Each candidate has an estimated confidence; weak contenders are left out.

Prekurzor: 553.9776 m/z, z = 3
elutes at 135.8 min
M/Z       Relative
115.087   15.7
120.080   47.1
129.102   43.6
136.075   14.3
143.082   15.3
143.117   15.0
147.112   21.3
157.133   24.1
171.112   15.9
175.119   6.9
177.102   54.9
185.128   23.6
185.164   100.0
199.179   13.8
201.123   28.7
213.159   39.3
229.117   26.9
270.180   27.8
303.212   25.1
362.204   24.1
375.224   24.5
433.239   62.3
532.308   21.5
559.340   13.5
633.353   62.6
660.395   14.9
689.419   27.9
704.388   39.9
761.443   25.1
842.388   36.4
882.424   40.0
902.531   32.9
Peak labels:
147.11 y1
375.22 y3
559.34 y5
660.40 y6
761.44 y7
213.16 b2
270.18 b3
129.10 y1-H2O
185.16 a2
Proposed peptide: VLGLVENSSTTAIVEK
Posterior probability: 90%
PTMs: none
Chemical formula: C72H126N18O26
Calculated mass: 1658.9091 Da
Precursor error: +1.1 ppm
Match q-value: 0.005
Precursor neutral mass: 1658.911 Da

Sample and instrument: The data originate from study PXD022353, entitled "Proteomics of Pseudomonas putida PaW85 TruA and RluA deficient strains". The sample originates from Pseudomonas putida KT2440. Recorded for this sample: strain: PaW85 (KT2440 isogenic); material: whole cells; genotype: rluA deletion; medium: M9 glucose + casamino acids; time: mid-log phase. Digestion was done with trypsin. Spectra were acquired on LTQ Orbitrap XL.